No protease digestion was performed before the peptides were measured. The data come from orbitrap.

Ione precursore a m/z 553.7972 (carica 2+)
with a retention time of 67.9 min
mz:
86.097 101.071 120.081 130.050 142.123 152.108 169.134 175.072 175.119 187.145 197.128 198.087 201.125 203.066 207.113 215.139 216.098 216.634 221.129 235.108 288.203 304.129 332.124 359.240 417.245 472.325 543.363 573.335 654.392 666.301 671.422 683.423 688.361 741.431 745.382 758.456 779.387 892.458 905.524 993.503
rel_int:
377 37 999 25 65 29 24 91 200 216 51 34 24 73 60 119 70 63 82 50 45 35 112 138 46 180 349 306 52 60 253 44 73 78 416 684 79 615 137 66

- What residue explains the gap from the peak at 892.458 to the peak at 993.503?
  Measured gap 101.045 versus residue mass 101.048: a match to threonine (T).

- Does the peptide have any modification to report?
  Negative.

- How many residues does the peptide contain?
  Its length is 10 residues.

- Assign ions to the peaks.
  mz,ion
175.119,y(1)
417.245,y(3)
573.335,y(5)
688.361,y(6)
745.382,y(7)
892.458,y(8)
993.503,y(9)
215.139,b(2)
197.128,b(2)-H2O
187.145,a(2)
86.097,immonium L/I
120.081,immonium F

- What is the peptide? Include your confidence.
  * LTFGDGVLER, 99%

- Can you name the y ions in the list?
  y1, y3, y5, y6, y7, y8 and y9.

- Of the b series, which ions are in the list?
  b2.

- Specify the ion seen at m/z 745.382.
  m/z: 745.382 | Ion: y(7) | Description: the last 7 residues (GDGVLER), charge 1+

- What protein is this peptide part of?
  Ubiquitin-associated and SH3 domain-containing protein B (UBASH3B, Q8TF42), residues 340 to 349.